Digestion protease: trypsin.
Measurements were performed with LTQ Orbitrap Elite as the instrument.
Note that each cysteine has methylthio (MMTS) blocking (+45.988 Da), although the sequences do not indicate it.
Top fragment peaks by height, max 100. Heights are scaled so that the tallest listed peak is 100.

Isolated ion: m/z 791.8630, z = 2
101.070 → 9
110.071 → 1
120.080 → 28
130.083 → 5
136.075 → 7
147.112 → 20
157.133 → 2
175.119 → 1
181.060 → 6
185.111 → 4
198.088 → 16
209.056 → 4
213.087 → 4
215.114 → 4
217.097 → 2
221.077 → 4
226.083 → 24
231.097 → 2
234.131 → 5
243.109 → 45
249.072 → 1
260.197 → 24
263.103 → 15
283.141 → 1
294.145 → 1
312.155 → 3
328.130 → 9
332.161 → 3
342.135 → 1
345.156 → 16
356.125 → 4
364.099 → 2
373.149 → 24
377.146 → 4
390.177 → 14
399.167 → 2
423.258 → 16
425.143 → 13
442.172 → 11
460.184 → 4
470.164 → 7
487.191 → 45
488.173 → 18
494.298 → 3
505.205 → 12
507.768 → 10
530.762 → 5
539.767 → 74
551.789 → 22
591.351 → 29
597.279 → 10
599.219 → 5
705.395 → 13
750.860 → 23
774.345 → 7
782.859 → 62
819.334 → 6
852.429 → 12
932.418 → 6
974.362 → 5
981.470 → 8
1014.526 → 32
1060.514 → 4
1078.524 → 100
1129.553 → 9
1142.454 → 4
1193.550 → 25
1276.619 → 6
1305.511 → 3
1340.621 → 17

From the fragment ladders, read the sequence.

From precursor m/z 791.8630 and charge 2+, the neutral mass comes to 1581.711 Da.

y series | from C-terminus | start H2O + H+ (19.018):
y1 147.112: +128.094 = K
y2 260.197: +113.085 = L/I
y3 423.258: +163.061 = Y
y4 494.298: +71.040 = A
y5 591.351: +97.053 = P
y6 705.395: +114.044 = N
y7 852.429: +147.034 = M(+15.99)
y8 981.470: +129.041 = E
y9 1078.524: +97.054 = P
y10 1193.550: +115.026 = D
y11 1340.621: +147.071 = F
Last y ion to MH+: 242.10 = a mass that would fit N + Q

b series (read from the N-terminus; start 1.007, a proton):
b2 243.109: +242.102 = a mass that would fit N + Q
b3 390.177: +147.068 = F
b4 505.205: +115.028 = D

That gives <gap 242.102>FDPEM[Oxidation]NPAYLK; these steps do not settle the rest. Any L could be I.

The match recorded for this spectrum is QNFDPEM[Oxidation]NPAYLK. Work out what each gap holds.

- QN: calculated 242.102, observed 242.102
Total: 1581.713 Da calculated, 1581.711 Da from the precursor.

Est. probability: 0.99
Labelled peaks:
a1 101.070
F immonium 120.080
Y immonium 136.075
y1 147.112
internal DP 213.087
a2 215.114
b2-NH3 226.083
b2 243.109
y2 260.197
internal FD 263.103
internal NPA 283.141
internal PAY 332.161
b3-NH3 373.149
internal NFD 377.146
b3 390.177
y3 423.258
b4-H2O 487.191
b4-NH3 488.173
y4 494.298
b4 505.205
y9-CH4SO^2 507.768
y9-H2O^2 530.762
y9^2 539.767
y5 591.351
y10^2 597.279
y6 705.395
p-H2O^2 782.859
y7 852.429
b8-H2O 974.362
y8 981.470
y9-CH4SO 1014.526
y9-H2O 1060.514
y9 1078.524
y10-CH4SO 1129.553
b10-H2O 1142.454
y10 1193.550
y11-CH4SO 1276.619
b11-H2O 1305.511
y11 1340.621